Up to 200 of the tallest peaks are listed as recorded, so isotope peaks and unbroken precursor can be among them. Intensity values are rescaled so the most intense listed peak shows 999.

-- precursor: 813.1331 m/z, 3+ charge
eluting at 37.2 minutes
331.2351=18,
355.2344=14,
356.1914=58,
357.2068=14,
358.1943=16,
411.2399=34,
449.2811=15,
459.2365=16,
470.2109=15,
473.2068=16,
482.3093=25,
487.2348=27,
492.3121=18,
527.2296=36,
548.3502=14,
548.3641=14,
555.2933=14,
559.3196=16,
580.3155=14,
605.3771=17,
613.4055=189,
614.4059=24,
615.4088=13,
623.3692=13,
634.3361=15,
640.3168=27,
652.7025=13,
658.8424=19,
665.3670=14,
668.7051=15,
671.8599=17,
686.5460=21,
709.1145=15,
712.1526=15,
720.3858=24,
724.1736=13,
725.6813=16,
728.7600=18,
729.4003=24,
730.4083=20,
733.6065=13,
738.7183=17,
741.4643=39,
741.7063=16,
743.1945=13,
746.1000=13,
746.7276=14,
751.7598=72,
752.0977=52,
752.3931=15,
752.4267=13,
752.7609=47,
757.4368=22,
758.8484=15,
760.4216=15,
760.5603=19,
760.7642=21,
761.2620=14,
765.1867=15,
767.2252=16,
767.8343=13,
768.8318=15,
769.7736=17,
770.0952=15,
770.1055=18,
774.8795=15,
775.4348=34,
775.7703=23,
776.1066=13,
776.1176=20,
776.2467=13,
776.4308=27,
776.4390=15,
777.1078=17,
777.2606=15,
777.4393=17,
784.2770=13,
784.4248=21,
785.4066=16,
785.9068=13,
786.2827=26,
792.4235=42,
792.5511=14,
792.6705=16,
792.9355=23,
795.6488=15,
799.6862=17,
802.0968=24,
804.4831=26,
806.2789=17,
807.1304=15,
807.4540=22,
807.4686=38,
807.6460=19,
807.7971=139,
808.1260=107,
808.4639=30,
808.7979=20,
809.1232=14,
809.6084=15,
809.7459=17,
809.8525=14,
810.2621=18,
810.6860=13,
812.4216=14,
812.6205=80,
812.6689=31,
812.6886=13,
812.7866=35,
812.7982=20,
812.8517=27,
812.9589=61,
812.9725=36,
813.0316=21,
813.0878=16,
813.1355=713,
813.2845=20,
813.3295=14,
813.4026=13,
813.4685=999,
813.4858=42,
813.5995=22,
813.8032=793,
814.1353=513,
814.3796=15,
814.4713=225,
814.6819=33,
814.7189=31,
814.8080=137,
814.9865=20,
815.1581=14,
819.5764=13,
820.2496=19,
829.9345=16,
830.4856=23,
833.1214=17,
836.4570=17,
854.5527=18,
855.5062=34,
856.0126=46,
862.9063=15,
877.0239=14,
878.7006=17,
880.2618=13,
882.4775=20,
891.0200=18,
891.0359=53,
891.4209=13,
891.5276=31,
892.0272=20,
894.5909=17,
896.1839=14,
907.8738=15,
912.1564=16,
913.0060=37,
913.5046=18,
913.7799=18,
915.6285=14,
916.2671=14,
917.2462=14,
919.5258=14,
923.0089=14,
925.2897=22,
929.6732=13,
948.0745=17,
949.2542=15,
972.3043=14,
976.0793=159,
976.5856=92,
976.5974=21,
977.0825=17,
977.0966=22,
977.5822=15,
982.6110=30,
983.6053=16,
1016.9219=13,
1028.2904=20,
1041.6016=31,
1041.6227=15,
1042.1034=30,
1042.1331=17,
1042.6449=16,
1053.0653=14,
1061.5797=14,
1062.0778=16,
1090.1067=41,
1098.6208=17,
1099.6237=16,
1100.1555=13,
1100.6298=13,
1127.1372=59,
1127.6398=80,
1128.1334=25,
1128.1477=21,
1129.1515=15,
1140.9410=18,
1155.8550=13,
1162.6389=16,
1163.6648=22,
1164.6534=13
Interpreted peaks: y_3 (331.2351); int(LQL) (355.2344); b_4 (356.1914); a_5 (459.2365); b_5-NH3 (470.2109); int(PGKAK) (482.3093); b_5 (487.2348); b_6-NH3 (527.2296); y_10^2 (548.3502); y_11^2 (605.3771); y_6 (613.4055); y_6 iso1 (614.4059); y_6 iso2 (615.4088); b_7-NH3 (640.3168); b_13^2 (671.8599); y_7 (741.4643); y_21^3 (751.7598); y_21^3 iso1 (752.0977); y_21^3 iso2 (752.4267); y_22^3 (775.4348); y_22^3 iso1 (775.7703); y_22^3 iso2 (776.1066); b_15^2 (792.4235); prec-H2O^3 (807.1304); prec-NH3^3 (807.4540); prec-H2O^3 iso1 (807.4686); prec^3 (813.1355); y_8 (854.5527); y_15^2 (855.5062); y_15^2 iso1 (856.0126); y_16^2 (891.0200); y_16^2 iso1 (891.5276); y_16^2 iso2 (892.0272); b_17^2 (913.0060); b_17^2 iso1 (913.5046); y_18^2 (976.0793); y_18^2 iso1 (976.5856); y_18^2 iso2 (977.0825); y_18^2 iso3 (977.5822); y_9 (982.6110); y_19^2 (1041.6016); y_19^2 iso1 (1042.1034); y_20-NH3^2 (1090.1067); y_20^2 (1098.6208); y_21^2 (1127.1372); y_21^2 iso1 (1127.6398); y_21^2 iso2 (1128.1334); y_21^2 iso2 (1128.1477); y_22^2 (1162.6389)
Leading candidate: IAGNMGLAMKLQNLQLQPGKAKL
Conf.: very high, 99%
Mods: none; Molecular formula: C107H189N31O29S2; Precursor error: +2.7 ppm; Intensity explained: 30%; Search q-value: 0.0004; Protein: Sterol carrier protein 2 (Scp2, P32020); Residues: 525-547; Organism: Mus musculus; Measured neutral mass: 2436.377 Da

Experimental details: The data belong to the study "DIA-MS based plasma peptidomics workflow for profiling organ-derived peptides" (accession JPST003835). In terms of species, the sample is from Mus musculus. Sample conditions: material: liver; extract: endogenous peptide extract. Keep in mind that nobody digested this sample with a protease before measuring it. The peptides were measured on timsTOF HT.